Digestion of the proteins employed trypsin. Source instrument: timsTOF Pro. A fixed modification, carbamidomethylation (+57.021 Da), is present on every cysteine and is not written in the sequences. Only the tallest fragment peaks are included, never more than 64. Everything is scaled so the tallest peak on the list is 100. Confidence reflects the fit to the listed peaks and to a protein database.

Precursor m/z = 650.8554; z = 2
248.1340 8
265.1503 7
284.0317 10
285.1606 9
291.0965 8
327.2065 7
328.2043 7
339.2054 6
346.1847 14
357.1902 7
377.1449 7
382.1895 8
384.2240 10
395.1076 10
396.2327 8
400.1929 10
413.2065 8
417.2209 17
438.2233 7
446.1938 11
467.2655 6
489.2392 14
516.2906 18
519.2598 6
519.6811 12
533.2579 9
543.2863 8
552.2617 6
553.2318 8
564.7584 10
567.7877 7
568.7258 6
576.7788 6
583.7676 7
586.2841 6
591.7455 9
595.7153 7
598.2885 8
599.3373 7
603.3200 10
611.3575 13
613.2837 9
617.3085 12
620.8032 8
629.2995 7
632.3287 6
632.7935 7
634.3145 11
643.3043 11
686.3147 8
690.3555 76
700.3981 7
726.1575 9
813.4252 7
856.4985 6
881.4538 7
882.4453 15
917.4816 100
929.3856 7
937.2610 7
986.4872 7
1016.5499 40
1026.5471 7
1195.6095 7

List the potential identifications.
GNIVNLSSVAGNR
Estimated probability: 99%
Next best: none

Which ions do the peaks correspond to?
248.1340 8 n/a
265.1503 7 n/a
284.0317 10 n/a
285.1606 9 n/a
291.0965 8 n/a
327.2065 7 NIV internal
328.2043 7 n/a
339.2054 6 n/a
346.1847 14 y3
357.1902 7 n/a
377.1449 7 n/a
382.1895 8 n/a
384.2240 10 b4
395.1076 10 n/a
396.2327 8 n/a
400.1929 10 y4-NH3
413.2065 8 n/a
417.2209 17 y4
438.2233 7 n/a
446.1938 11 n/a
467.2655 6 n/a
489.2392 14 n/a
516.2906 18 y5
519.2598 6 n/a
519.6811 12 n/a
533.2579 9 n/a
543.2863 8 n/a
552.2617 6 n/a
553.2318 8 n/a
564.7584 10 n/a
567.7877 7 n/a
568.7258 6 n/a
576.7788 6 n/a
583.7676 7 n/a
586.2841 6 n/a
591.7455 9 n/a
595.7153 7 n/a
598.2885 8 n/a
599.3373 7 n/a
603.3200 10 y6
611.3575 13 b6
613.2837 9 n/a
617.3085 12 n/a
620.8032 8 n/a
629.2995 7 n/a
632.3287 6 n/a
632.7935 7 n/a
634.3145 11 n/a
643.3043 11 n/a
686.3147 8 n/a
690.3555 76 y7
700.3981 7 n/a
726.1575 9 n/a
813.4252 7 n/a
856.4985 6 n/a
881.4538 7 n/a
882.4453 15 n/a
917.4816 100 y9
929.3856 7 n/a
937.2610 7 n/a
986.4872 7 n/a
1016.5499 40 y10
1026.5471 7 n/a
1195.6095 7 n/a

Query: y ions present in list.
y3, y4, y5, y6, y7, y9 and y10.

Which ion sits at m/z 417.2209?
The peak at m/z 417.2209 is assigned to y4, which represents the last 4 residues (AGNR), charge 1+.